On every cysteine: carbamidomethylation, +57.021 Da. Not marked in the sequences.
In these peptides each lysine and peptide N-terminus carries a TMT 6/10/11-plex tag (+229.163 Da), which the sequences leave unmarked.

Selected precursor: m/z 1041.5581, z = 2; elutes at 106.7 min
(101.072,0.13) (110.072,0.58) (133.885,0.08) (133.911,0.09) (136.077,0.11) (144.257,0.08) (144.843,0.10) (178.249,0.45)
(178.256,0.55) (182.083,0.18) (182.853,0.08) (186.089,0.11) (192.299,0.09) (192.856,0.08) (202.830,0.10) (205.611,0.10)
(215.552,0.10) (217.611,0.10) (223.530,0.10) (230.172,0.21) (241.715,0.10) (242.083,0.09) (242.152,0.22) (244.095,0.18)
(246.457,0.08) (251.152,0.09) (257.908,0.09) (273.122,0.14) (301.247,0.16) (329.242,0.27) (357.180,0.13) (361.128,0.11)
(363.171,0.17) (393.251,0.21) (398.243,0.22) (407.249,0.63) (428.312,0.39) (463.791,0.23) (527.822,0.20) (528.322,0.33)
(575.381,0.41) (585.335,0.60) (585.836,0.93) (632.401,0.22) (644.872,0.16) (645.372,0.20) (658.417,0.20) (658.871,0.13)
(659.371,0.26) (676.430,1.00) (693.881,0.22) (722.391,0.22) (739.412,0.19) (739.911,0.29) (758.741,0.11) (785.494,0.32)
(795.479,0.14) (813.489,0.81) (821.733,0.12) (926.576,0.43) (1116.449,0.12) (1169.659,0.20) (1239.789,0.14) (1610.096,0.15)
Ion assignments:
182.083 → y1
329.242 → b1
428.312 → b2
575.381 → b3
676.430 → b4
813.489 → b5
926.576 → b6
1169.659 → b8
585.335 → b8++
658.871 → b9++
363.171 → y3-H2O
658.417 → b4-H2O
795.479 → b5-H2O
722.391 → b11-NH3++
301.247 → a1
785.494 → a5
273.122 → internal SGQ
357.180 → internal IQD
101.072 → Imm-Q
110.072 → Imm-H
136.077 → Imm-Y
230.172 → whole tag
Interpretation: VVFTHIQDFSGQIQAY
Confidence in the match: confident, 99%
Alternatives: none in contention
PTMs: only the fixed ones; Formula: C94[13C]4H145N22[15N]O27; Monoisotopic mass: 2081.0785 Da; Precursor mass error: +11.1 ppm; Bond coverage: 9 of 15; Protein: Lysine--tRNA ligase (lysS, B8FZE8); Location: 66-81; Organism: Desulfitobacterium hafniense; Termini: one end was not made by the enzyme

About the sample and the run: Material from Desulfitobacterium hafniense DCB-2 was analysed. Conditions of this sample: strain: DCB-2; material: cells; extract: OFF-Gel peptide fraction; fraction: 04. The sample was digested using trypsin. Instrument: Orbitrap Fusion Lumos; fragmentation: HCD.